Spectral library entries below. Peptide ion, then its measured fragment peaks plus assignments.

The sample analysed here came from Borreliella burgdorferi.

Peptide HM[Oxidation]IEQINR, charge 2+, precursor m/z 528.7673
84.045/4 (E-H2O immonium)
84.081/16
86.097/19 (L/I immonium)
101.071/6 (Q immonium)
110.072/89 (H immonium)
129.103/28
130.086/4
136.076/10
138.067/5
141.103/7
143.118/5
147.113/9
156.078/4
158.094/3 (y1-NH3)
161.092/4
175.119/18 (y1)
178.213/5
181.098/6
189.087/4
193.109/17
204.077/11
204.087/3
221.104/28 (b2-CH4SO)
226.120/4
228.134/4
255.110/3 (b4-H2O++)
261.157/4
275.262/3
285.102/16 (b2)
315.689/3
360.125/4
364.163/4
371.193/3 (int. IEQ)
394.152/3
398.186/5 (b3)
414.210/4
415.213/10
428.239/3
436.227/4
451.265/11
451.675/4
479.225/3
487.760/6
496.727/3
496.769/90 (precursor-CH4SO++)
500.303/100
500.345/5
520.781/4
521.253/3
543.223/5
584.314/3
655.291/4 (b5)
659.347/26 (y5)
768.374/3 (b6)
772.357/5
772.432/73 (y6)
797.454/5
828.440/4
830.457/3
838.345/4
855.468/64 (y7-CH4SO)
883.469/3
919.466/18 (y7)
944.517/5
How sure: secure

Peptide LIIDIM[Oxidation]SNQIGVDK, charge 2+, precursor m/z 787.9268
110.071/36
115.087/7
120.081/39
129.102/90 (y1-H2O)
130.086/12 (y1-NH3)
136.076/33
143.118/9
147.113/20 (y1)
171.113/13
173.129/13
175.119/18
178.212/12
183.113/9
183.150/7
185.165/11
199.181/100 (a2)
201.123/14
213.160/11
215.139/9
226.119/22
227.176/90 (b2)
229.119/15
230.150/7
243.134/10
262.140/19 (y2)
284.197/27
326.244/7
327.131/7
327.168/8
342.203/11 (int. IID)
369.286/8
374.214/11
397.281/8
398.285/15
418.230/20 (y4)
455.288/13 (b4)
487.299/11
531.315/10 (y5)
600.384/11
713.466/9
715.394/8
717.416/30
769.395/7
770.387/9
773.422/9 (y7)
815.404/7
850.528/14
860.449/27 (y8)
889.486/11
943.486/21 (y9-CH4SO)
947.501/10
979.570/18
1007.483/23 (y9)
1018.031/9
1056.573/8 (y10-CH4SO)
1068.565/9
1107.660/10
1120.566/10 (y10)
1171.598/18 (y11-CH4SO)
1208.713/12
1235.592/19 (y11)
1284.682/14 (y12-CH4SO)
1348.675/18 (y12)
1433.825/35
How sure: secure